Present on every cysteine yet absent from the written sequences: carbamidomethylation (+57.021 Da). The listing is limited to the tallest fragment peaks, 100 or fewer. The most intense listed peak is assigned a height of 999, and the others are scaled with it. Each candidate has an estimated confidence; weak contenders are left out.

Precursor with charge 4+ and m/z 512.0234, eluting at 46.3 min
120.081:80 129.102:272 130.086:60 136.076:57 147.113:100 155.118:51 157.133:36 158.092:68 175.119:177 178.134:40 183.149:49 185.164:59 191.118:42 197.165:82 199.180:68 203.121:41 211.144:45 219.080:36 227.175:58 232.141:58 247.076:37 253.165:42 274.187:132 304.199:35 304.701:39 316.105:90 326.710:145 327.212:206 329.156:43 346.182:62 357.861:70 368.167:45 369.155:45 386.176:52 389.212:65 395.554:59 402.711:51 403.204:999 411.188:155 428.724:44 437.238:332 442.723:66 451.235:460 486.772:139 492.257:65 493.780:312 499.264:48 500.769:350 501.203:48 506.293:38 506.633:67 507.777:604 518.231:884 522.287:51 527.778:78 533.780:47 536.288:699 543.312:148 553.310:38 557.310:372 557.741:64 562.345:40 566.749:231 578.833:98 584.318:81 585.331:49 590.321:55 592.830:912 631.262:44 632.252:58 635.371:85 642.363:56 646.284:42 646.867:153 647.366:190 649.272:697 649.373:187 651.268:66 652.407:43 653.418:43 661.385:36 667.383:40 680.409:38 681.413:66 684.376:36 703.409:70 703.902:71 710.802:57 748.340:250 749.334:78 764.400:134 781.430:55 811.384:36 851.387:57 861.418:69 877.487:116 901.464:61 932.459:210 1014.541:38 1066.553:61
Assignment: IPADRLPNHVAIVMDGNGR
Assignment confidence: very high, 99%
Modifications: none
Formula: C87H145N29O26S
Theoretical neutral mass: 2044.0636 Da
Intensity explained: 52%
Species: Mycobacterium tuberculosis
Precursor neutral mass: 2044.064 Da
Residues the ladder does not order: I1-P2, A3-R5, L6-N8
Assignments:
158.092: y1-NH3
175.119: y1
183.149: a2
211.144: b2
219.080: MD-CO internal
232.141: y2
247.076: MD internal
329.156: y3-NH3
346.182: y3
386.176: y4-NH3
395.554: b11³⁺
403.204: y4
499.264: b9-NH3²⁺
501.203: y5-NH3
507.777: b9²⁺
518.231: y5
536.288: b5-NH3
553.310: b5
557.310: b10²⁺
584.318: b11-NH3²⁺
592.830: b11²⁺
631.262: y6-H2O
649.272: y6
649.373: b12²⁺
748.340: y7
749.334: y7 13C
861.418: y8
877.487: b8
932.459: y9
1014.541: b9

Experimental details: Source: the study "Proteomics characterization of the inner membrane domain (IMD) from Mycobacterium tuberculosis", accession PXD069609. Species: Mycobacterium tuberculosis TBR27. Sample details: material: inner membrane domain fraction; medium: Middlebrook 7H9 with OADC. Digest: trypsin. Instrument used: Q Exactive.